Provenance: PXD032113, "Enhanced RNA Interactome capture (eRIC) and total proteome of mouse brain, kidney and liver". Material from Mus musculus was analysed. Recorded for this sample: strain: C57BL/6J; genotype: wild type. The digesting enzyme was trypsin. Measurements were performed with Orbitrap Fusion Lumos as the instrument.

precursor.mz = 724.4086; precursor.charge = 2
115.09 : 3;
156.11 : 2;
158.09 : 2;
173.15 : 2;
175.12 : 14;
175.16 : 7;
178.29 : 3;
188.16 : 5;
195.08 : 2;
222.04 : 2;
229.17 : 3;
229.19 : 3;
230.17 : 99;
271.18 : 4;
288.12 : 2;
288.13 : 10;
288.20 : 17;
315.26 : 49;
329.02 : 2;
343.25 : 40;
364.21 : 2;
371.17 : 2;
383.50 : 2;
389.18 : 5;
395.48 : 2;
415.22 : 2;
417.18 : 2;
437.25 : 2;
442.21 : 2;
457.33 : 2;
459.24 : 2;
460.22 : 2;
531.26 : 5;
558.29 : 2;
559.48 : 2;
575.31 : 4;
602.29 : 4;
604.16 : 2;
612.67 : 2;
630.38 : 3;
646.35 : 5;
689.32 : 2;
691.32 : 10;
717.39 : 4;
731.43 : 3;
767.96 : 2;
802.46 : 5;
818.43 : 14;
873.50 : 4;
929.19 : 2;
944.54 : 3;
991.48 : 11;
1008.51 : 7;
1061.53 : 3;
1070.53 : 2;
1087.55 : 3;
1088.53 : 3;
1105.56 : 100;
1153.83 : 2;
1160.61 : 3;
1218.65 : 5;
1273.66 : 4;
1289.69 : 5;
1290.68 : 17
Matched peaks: {"1105.56": "y10", "230.17": "intact tag", "315.26": "a1", "343.25": "b1", "288.20": "y2", "175.12": "y1", "818.43": "y8", "991.48": "y9-NH3", "288.13": "int. PW(kyn)", "1008.51": "y9", "389.18": "int. PW(kyn)T", "802.46": "b5", "646.35": "y6", "531.26": "int. PW(kyn)TAA", "602.29": "int. PW(kyn)TAAA", "717.39": "y7", "575.31": "y5", "271.18": "y2-NH3", "873.50": "b6", "1160.61": "b9", "731.43": "b4", "1087.55": "y10-H2O", "630.38": "b3", "944.54": "b7", "1088.53": "y10-NH3", "371.17": "int. PW(kyn)T-H2O", "158.09": "y1-NH3", "460.22": "int. PW(kyn)TA", "558.29": "y5-NH3"}
Best match: (tmt)-IPW(kyn)TAAASELR (strong, 90%)
PTMs: a TMT 6/10/11-plex tag on the N-terminus and oxidation to kynurenine on W3
Chemical formula: C62[13C]4H107N16[15N]O19
Monoisotopic mass: 1446.8034 Da
Intensity explained: 79%
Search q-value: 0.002
From protein: SRA stem-loop-interacting RNA-binding protein, mitochondrial (Slirp, Q9D8T7)
Organism: Mus musculus
Neutral mass: 1446.803 Da
Stretches of unproven order: S8-E9